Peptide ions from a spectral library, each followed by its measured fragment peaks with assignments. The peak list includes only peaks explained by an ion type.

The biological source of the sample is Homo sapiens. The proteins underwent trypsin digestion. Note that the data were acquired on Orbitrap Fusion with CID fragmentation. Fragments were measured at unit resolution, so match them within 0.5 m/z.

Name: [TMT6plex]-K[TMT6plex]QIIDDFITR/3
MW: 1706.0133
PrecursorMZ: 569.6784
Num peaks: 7
528.96 60 b5(2+)
536.30 39 y4
586.59 100 b6(2+)
651.35 20 y5
660.04 34 b7(2+)
716.58 22 b8(2+)
879.51 7 y7
Confidence: near certain

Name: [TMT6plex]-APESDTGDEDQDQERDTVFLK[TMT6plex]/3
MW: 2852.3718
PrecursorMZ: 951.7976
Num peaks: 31
301.20 11 b1
376.29 10 y1
527.37 7 b3
554.44 15 y7(2+)
636.46 8 y3
683.19 79 y9(2+)
729.38 36 b5
730.43 11 b5 M+1
804.67 100 y11(2+)
836.61 21 y5
837.52 11 y5 M+1
852.04 10 y20(3+)
862.17 24 y12(2+)
917.54 15 y13-H2O(2+)
926.71 64 y13(2+)
1002.51 34 b8
1003.51 12 b8 M+1
1009.68 27 b16(2+)
1012.87 9 y15(2+)
1063.26 80 y16(2+)
1131.44 12 b9
1132.58 5 b9 M+1
1164.29 21 y18(2+)
1228.68 6 y19(2+)
1239.83 10 b20(2+)
1246.54 41 b10
1247.59 21 b10 M+1
1268.25 11 y20-H2O(2+)
1277.42 95 y20(2+)
1489.61 20 b12
1490.69 9 b12 M+1
Confidence: near certain

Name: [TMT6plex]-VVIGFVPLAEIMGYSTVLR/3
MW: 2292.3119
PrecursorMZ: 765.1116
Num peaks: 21
387.24 20 y3
488.44 39 y4
575.34 32 y5
627.98 49 b10(2+)
684.63 100 b11(2+)
738.56 64 y6
739.55 28 y6 M+1
745.47 47 b5
746.41 25 b5 M+1
778.68 48 b13(2+)
795.43 92 y7
844.63 78 b6
845.67 22 b6 M+1
848.91 20 y15(2+)
860.26 69 b14(2+)
894.70 25 b15-H2O(2+)
903.84 54 b15(2+)
926.54 41 y8
927.59 21 y8 M+1
945.28 44 b16-H2O(2+)
994.79 78 b17-H2O(2+)
Confidence: near certain

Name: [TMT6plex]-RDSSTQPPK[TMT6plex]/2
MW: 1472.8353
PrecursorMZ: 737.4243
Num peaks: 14
376.25 39 y1
473.45 16 y2 or a2
501.30 21 b2
570.44 73 y3
728.61 100 p-H2O(2+)
758.37 7 b5-H2O
876.46 7 a6
887.50 13 b6-NH3
904.53 55 b6
905.51 11 b6 M+1
973.55 32 y7
974.60 20 y7 M+1
1088.52 14 y8
1089.50 11 y8 M+1
Confidence: near certain